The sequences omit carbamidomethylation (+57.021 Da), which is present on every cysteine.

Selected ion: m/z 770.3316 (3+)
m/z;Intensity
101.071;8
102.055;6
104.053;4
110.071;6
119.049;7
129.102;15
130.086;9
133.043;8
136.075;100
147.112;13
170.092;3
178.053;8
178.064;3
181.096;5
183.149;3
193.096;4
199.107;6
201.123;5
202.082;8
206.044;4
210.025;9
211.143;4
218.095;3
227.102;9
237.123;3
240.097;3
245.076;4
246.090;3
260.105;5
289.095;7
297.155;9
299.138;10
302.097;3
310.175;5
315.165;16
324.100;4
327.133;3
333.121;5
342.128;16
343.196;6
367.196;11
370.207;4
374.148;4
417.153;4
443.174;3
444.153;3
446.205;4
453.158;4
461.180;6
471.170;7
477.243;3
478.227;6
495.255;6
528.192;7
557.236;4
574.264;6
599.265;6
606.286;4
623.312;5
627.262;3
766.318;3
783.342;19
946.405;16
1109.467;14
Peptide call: ISNMQPEDEGVYYCQQGYK
Confidence in the match: firm, 99%
Other possibilities: n/a
Modified residues: only the fixed ones; Formula: C99H145N25O35S2; Theoretical neutral mass: 2307.9776 Da; Measured neutral mass: 2307.973 Da; Order not shown by the fragments: I1-S2, P6-V11
Annotated peaks:
m/z 136.08: immonium Y
m/z 783.34: y6
m/z 946.41: y7
m/z 315.17: b3
m/z 342.13: internal PED
m/z 129.10: y1-H2O
m/z 1109.47: y8
m/z 147.11: y1
m/z 367.20: y3
m/z 299.14: internal YY-CO
m/z 130.09: y1-NH3
m/z 297.16: b3-H2O
m/z 227.10: internal PE
m/z 202.08: internal SN
m/z 133.04: immonium C(cam)
m/z 101.07: immonium Q
m/z 471.17: internal PEDE
m/z 289.10: internal CQ
m/z 528.19: internal PEDEG
m/z 199.11: internal PE-CO
m/z 478.23: y4-NH3
m/z 574.26: b5
m/z 102.06: immonium E
m/z 461.18: internal SNMQ
m/z 495.26: y4
m/z 260.11: internal MQ
m/z 623.31: y5
m/z 310.18: y2
m/z 201.12: b2
m/z 333.12: internal SNM
m/z 324.10: internal YC
m/z 606.29: y5-NH3
m/z 446.21: b4
m/z 417.15: internal CQQ
m/z 104.05: immonium M
m/z 245.08: internal ED
m/z 557.24: b5-NH3
m/z 374.15: internal NMQ
m/z 477.24: y4-H2O
m/z 627.26: internal PEDEGV
m/z 218.10: internal NM-CO
m/z 302.10: internal DEG
m/z 766.32: y6-NH3
m/z 246.09: internal NM
m/z 327.13: internal YY

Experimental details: Sample: Rattus norvegicus. Sample details: method: nanoLC-MS/MS, data-dependent acquisition, label-free. Proteolysis: trypsin.